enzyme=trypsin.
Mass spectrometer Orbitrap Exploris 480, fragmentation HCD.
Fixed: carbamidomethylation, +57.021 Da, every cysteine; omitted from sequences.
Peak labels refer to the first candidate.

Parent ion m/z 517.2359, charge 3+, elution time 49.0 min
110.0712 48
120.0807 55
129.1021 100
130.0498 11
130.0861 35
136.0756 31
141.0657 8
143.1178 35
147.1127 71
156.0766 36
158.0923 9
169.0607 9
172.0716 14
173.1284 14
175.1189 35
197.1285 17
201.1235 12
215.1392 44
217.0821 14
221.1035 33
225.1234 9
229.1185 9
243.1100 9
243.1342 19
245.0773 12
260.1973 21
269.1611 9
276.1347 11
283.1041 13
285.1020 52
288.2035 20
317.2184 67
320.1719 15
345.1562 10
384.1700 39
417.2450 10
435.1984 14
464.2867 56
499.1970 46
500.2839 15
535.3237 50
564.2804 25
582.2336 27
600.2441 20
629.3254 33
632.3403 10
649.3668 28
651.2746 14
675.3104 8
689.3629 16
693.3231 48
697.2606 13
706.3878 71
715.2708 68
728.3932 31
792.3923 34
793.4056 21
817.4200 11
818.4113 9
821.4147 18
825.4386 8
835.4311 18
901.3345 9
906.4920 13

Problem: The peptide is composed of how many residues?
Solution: 14 amino acid residues.

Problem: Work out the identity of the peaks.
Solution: y(1) +K at 147.11; y(2) +L at 260.20; y(3) +G at 317.22; y(4) +F at 464.29; y(5) +A at 535.32; y(6) +N at 649.37; y(7) +G at 706.39; y(8) +E at 835.43; b(2) +M[+15.9949]H at 285.10; b(3) +V at 384.17; b(4) +D at 499.20; b(5) +T at 600.24; b(6) +D at 715.27; b(8) +EG at 901.33; y(1)-18 at 129.10; y(1)-17 at 130.09; y(6)-17 at 632.34; y(7)-17 at 689.36; y(8)-18 at 817.42; y(8)-17 at 818.41; y(13)-17(2+) at 693.32; b(2)-64 at 221.10; b(3)-64 at 320.17; b(4)-64 at 435.20; b(5)-18 at 582.23; b(6)-64 at 651.27; b(6)-18 at 697.26; int(GN) at 172.07; int(DT) at 217.08; int(GNA) at 243.11; int(DE) at 245.08; int(AFG) at 276.13; immonium H at 110.07; immonium F at 120.08

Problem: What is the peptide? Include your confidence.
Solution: M[+15.9949]HVDTDEGNAFGLK
Match probability: 99%

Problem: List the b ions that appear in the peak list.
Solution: b2, b3, b4, b5, b6 and b8.

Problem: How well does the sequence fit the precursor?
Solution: Since the calculated m/z is 517.2366, the error works out to -1.3 ppm.

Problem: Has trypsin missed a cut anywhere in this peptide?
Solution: Count: 0.

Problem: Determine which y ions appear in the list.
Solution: y1, y2, y3, y4, y5, y6, y7 and y8.